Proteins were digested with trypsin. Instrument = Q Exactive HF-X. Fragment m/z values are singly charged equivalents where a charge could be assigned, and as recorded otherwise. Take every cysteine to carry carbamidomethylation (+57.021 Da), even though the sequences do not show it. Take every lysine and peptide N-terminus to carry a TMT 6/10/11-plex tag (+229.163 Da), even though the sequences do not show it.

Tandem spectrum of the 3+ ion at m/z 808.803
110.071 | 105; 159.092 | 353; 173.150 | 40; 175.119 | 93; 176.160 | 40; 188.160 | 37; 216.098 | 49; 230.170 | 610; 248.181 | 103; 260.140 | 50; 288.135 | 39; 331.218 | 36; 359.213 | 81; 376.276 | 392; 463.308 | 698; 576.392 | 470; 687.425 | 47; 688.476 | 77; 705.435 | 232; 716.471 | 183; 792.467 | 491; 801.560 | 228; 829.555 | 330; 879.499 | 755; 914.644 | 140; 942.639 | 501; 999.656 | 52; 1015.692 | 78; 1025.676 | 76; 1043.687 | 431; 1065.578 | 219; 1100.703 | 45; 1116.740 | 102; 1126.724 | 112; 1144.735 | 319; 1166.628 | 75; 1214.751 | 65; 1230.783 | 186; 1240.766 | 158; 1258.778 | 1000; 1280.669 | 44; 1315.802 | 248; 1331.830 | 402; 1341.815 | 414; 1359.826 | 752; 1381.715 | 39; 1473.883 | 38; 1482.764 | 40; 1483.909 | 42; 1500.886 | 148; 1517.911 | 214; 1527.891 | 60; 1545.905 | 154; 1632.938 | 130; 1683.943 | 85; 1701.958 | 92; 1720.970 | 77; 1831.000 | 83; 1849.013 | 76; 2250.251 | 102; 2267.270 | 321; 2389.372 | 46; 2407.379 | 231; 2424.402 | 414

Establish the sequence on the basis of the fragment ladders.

The uncharged mass of the precursor at m/z 808.803 (3+) is 2423.387 Da.

y series | from C-terminus | start H2O + H+ (19.018):
y1 376.276: +357.258 = K(+229.16)
y2 463.308: +87.032 = S
y3 576.392: +113.084 = L/I
y4 705.435: +129.043 = E
y5 792.467: +87.032 = S
y6 879.499: +87.032 = S
y7 1065.578: +186.079 = W
y8 1166.628: +101.050 = T
y9 1280.669: +114.041 = N
y10 1381.715: +101.046 = T
y11 1482.764: +101.049 = T
From the final y ion to the full peptide (MH+): 941.63 = residues not identified by this step

Here is the b series, read from the N-terminus and starting from a proton (1.007):
b1 359.213: +358.206 = E with the terminal +229.16
b2 716.471: +357.258 = K(+229.16)
b3 829.555: +113.084 = L/I
b4 942.639: +113.084 = L/I
b5 1043.687: +101.048 = T
b6 1144.735: +101.048 = T
b7 1258.778: +114.043 = N
b8 1359.826: +101.048 = T
b9 1545.905: +186.079 = W
b10 1632.938: +87.033 = S
b12 1849.013: +216.075 = maybe D + T, or E + S; order not shown
Subtract the last b ion from the whole peptide (MH+, less water): 557.37 = residues not identified by this step

This spectrum was matched to EKILTTNTWSSELSK, which has a computed mass of 2423.388 Da. The mass differences alone cannot distinguish L from I.

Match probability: 0.99
Labelled peaks:
y1 376.28
y2 463.31
y3 576.39
y4 705.44
y5 792.47
y6 879.50
y7 1065.58
y8 1166.63
y9 1280.67
y10 1381.72
y11 1482.76
b1 359.21
b2 716.47
b3 829.56
b4 942.64
b5 1043.69
b6 1144.74
b7 1258.78
b8 1359.83
b9 1545.91
b10 1632.94
b12 1849.01
y4-H2O 687.43
b5-H2O 1025.68
b6-H2O 1126.72
b7-H2O 1240.77
b8-H2O 1341.82
b9-H2O 1527.89
b11-H2O 1701.96
b12-H2O 1831.00
a1 331.22
a2 688.48
a3 801.56
a4 914.64
a5 1015.69
a6 1116.74
a7 1230.78
a8 1331.83
a9 1517.91
prec 2424.40
internal TN 216.10
internal TW-CO 260.14
internal TW 288.14
Imm-W 159.09
intact tag 230.17